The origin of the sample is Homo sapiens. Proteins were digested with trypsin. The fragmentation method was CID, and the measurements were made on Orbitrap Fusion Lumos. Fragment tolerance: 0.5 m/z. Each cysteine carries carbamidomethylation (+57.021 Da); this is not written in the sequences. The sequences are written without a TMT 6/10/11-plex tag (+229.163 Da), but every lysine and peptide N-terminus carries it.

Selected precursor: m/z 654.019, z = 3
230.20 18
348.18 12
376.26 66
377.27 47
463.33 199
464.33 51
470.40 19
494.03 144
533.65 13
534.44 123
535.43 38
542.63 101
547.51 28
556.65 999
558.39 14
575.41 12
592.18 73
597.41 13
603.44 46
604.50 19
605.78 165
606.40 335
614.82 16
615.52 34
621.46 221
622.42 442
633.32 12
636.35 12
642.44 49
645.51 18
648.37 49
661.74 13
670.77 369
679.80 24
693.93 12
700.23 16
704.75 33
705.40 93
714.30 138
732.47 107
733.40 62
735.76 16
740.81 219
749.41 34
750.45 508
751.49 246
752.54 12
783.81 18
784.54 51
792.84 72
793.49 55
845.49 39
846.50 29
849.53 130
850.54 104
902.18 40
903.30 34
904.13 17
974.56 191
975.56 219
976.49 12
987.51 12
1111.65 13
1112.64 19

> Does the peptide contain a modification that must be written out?
None.

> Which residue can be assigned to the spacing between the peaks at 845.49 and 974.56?
A residue mass of 129.04, that of glutamate (E), matches the observed gap of 129.07.

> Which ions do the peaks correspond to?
[(376.26, "y_1"), (463.33, "y_2"), (464.33, "y_2 iso1"), (494.03, "y_7++"), (534.44, "y_3"), (535.43, "y_3 iso1"), (547.51, "b_7-H2O++"), (556.65, "b_7++"), (605.78, "b_8++ or y_9-H2O++"), (621.46, "y_4"), (648.37, "prec-H2O+++"), (670.77, "b_9++"), (714.30, "b_10++ or b_4-H2O"), (732.47, "b_4"), (749.41, "b_11++"), (750.45, "y_5"), (751.49, "y_5 iso1"), (845.49, "b_5"), (849.53, "y_6"), (974.56, "b_6"), (1111.65, "b_7")]

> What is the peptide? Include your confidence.
FPEELEHVESASK
Conf.: high

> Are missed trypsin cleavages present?
Missed sites: 0.

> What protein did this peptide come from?
Protein diaphanous homolog 2 (DIAPH2, O60879), residues 894 to 906.

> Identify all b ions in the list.
b4, b5, b6, b7, b9 and b11.

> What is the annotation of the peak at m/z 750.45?
m/z 750.45 is identified as y_5, representing the last 5 residues (ESASK), charge 1+.